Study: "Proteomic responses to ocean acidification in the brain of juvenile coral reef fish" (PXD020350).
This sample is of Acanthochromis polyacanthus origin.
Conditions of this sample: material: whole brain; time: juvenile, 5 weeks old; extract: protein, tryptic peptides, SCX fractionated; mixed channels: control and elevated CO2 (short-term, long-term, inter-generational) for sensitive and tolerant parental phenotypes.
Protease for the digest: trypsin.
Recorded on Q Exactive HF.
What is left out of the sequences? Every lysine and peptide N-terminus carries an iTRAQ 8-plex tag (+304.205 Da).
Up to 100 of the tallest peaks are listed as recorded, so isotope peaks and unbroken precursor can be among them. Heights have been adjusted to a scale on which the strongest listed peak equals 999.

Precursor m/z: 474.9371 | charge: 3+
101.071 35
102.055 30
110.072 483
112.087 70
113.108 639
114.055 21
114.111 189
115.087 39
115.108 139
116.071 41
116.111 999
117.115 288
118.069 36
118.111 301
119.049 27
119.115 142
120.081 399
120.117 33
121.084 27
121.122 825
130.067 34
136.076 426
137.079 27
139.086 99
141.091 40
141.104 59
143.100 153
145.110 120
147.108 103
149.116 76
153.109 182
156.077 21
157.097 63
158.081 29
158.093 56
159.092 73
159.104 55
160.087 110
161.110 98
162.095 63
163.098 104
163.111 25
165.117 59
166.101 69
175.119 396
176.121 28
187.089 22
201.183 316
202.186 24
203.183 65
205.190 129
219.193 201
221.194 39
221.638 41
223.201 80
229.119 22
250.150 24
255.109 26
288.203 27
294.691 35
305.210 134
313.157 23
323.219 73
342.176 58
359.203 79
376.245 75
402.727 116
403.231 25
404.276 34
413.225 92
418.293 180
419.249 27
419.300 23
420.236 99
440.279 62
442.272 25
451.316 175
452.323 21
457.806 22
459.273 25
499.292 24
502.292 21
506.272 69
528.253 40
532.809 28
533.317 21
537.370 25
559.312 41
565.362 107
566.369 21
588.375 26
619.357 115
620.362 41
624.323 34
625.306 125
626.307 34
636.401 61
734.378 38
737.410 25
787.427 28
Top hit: DRIDIFPSR
Confidence: 99%
Modified residues: only the fixed ones; Elemental formula: C56[13C]7H103N18[15N]O18; Monoisotopic mass: 1421.7934 Da; Matched intensity: 46%; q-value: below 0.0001; Observed mass: 1421.789 Da; Residues whose order the peaks leave open: R2-I3, P7-S8
Fragment ions:
  112.087 imm. R-NH3
  113.108 reporter ion
  114.111 reporter ion
  115.108 reporter ion
  116.111 reporter ion
  117.115 reporter ion
  118.111 reporter ion
  119.115 reporter ion
  120.117 reporter ion
  121.122 reporter ion
  158.093 y1-NH3
  175.119 y1
  176.121 y1+i
  342.176 y3-NH3
  359.203 y3
  402.727 b4^2
  403.231 b4^2+i
  420.236 b1
  459.273 b5^2
  502.292 y8^2
  506.272 y4
  532.809 b6^2
  559.312 b2-NH3
  619.357 y5
  620.362 y5+i
  734.378 y6
  787.427 b4-NH3
Likely also present: LFAYPDTHR (3+, m/z 475.26): y3 413.225, y4 528.253, b2 565.362, y5 625.306, b3 636.401